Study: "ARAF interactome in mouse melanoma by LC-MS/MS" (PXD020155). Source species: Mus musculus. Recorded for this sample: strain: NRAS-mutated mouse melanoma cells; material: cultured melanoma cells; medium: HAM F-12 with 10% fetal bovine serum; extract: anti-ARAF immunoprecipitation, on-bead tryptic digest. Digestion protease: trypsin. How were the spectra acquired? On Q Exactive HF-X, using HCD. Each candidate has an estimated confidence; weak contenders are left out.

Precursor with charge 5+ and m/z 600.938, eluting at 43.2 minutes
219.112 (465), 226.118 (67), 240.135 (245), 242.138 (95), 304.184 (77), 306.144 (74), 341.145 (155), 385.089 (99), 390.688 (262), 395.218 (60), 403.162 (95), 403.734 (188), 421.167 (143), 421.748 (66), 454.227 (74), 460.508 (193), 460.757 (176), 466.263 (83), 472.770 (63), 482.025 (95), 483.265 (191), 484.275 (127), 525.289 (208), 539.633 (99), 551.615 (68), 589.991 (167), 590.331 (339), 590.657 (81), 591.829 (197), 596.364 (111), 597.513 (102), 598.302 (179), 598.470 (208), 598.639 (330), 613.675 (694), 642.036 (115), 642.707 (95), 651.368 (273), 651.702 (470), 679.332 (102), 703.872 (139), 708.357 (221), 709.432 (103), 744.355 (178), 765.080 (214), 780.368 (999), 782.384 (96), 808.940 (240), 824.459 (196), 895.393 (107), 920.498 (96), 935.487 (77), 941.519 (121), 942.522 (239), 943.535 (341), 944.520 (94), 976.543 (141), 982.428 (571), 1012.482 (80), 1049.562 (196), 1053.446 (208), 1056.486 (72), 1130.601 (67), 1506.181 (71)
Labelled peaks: [(483.265, "y4"), (242.138, "y4++"), (709.432, "y6"), (824.459, "y7"), (1049.562, "y9"), (525.289, "y9++"), (920.498, "y16++"), (304.184, "b5++"), (403.734, "b7++"), (589.991, "b15+++"), (613.675, "b16+++"), (976.543, "b17++"), (651.368, "b17+++"), (935.487, "y8-NH3"), (590.331, "b5-NH3"), (395.218, "b7-NH3++"), (341.145, "internal-PQD"), (454.227, "internal-LPQD"), (484.275, "internal-QLLE"), (651.702, "b17+++ M+1")]
First choice: RIVTHAQLLEQHRGQALPQDLLHQAK
Assignment confidence: 90%
Not ruled out: nothing close
Modified residues: none | Chemical formula: C131H218N44O37 | Bond coverage: 9 of 25 | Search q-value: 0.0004 | Protein: Multifunctional protein CAD (Cad, B2RQC6) | Location: 842-867 | Taxon: Mus musculus | Neutral mass: 2999.654 Da